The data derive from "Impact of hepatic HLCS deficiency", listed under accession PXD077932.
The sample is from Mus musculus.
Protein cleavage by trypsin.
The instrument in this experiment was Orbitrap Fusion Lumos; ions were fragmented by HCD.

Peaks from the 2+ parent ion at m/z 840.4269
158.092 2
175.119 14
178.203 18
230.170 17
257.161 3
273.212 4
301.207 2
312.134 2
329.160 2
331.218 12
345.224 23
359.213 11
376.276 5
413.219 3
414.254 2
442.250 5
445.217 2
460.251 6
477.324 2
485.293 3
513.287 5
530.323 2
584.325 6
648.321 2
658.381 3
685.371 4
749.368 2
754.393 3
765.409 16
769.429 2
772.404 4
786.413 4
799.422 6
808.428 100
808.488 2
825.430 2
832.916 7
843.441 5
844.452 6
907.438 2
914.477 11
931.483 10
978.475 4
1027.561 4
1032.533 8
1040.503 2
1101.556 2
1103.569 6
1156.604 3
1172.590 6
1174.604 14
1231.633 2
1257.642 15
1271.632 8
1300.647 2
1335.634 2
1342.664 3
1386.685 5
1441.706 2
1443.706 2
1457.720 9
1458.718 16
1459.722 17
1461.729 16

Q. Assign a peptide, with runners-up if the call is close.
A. [TMT6plex]-EM[Oxidation]AATSAAIEDAVR, confident, 99%

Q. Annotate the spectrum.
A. 158.09 is y1-NH3+; 175.12 is y1+; 230.17 is tag ion; 257.16 is y2-NH3+; 331.22 is a1+; 345.22 is y3+; 359.21 is b1+; 442.25 is b2-CH4SO+; 460.25 is y4+; 513.29 is b3-CH4SO+; 584.33 is b4-CH4SO+; 648.32 is b4+; 685.37 is b5-CH4SO+; 749.37 is b5+; 772.40 is b6-CH4SO+; 808.43 is prec-CH4SO++; 843.44 is b7-CH4SO+; 844.45 is y8+; 907.44 is b7+; 914.48 is b8-CH4SO+; 931.48 is y9+; 978.48 is b8+; 1027.56 is b9-CH4SO+; 1032.53 is y10+; 1103.57 is y11+; 1156.60 is y12-H2O+; 1174.60 is y12+; 1257.64 is y13-CH4SO+; 1271.63 is b11-CH4SO+; 1335.63 is b11+; 1342.66 is b12-CH4SO+

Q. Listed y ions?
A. y1, y3, y4, y8, y9, y10, y11 and y12.

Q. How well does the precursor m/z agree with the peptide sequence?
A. Calc. m/z 840.4272, error -0.4 ppm.